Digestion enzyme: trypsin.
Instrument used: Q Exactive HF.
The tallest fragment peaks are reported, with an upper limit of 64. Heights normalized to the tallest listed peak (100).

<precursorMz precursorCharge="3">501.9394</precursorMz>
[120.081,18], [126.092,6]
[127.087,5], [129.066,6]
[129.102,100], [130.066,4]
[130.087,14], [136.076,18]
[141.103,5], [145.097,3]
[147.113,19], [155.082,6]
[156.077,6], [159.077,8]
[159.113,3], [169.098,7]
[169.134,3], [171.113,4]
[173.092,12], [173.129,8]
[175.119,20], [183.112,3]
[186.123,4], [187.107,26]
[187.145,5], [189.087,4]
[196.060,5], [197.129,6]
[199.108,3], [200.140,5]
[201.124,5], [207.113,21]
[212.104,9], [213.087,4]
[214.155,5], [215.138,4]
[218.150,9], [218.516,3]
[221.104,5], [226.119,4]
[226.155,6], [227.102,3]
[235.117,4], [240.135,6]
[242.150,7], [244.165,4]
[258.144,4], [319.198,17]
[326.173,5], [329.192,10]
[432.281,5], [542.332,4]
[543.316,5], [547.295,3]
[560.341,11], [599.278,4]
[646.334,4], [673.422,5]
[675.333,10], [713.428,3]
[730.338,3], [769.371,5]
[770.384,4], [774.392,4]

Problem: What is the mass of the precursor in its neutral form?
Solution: By the relation M = (m/z − 1.00728) × 3, M is 1502.796 Da.

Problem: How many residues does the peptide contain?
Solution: Number of residues: 14.

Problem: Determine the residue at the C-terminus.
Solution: Residue: lysine (K).

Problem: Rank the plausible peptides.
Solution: DVKEGSNTIQITAK - 0.99

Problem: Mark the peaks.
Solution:
y1-18	129.10
y1-17	130.09
y1	147.11
a2	187.11
y2-18	200.14
y2-17	201.12
y2	218.15
y3	319.20
b3-17	326.17
y4	432.28
y5-18	542.33
y5-17	543.32
y5	560.34
y6	673.42
b7	730.34

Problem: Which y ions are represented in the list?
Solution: y1, y2, y3, y4, y5 and y6.